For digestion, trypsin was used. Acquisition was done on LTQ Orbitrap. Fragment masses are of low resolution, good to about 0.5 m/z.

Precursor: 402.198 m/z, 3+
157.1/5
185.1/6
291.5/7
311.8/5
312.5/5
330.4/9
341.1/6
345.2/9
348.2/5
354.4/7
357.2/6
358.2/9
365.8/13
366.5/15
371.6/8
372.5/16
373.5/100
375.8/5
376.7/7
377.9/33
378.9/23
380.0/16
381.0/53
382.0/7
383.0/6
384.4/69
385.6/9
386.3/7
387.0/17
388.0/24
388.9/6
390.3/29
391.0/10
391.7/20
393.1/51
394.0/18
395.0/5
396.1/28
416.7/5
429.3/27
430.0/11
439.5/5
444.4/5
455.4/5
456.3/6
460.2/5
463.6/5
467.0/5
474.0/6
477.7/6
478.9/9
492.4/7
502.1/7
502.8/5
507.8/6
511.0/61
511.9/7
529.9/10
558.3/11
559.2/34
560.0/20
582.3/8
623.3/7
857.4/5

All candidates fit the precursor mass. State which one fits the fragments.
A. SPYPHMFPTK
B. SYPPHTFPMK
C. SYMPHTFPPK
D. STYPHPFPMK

A
Per candidate, the matched b and y ions number 16 for A, 11 for B, 6 for C and 3 for D.

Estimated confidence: 99%
Peak identities: 157.1 a2; 185.1 b2; 345.2 y3; 348.2 b3; 357.2 b6++; 373.5 y9+++; 381.0 y6++; 429.3 y7++; 492.4 y4; 511.0 y8++; 529.9 b9++; 559.2 y9++; 582.3 b5; 623.3 y5; 857.4 y7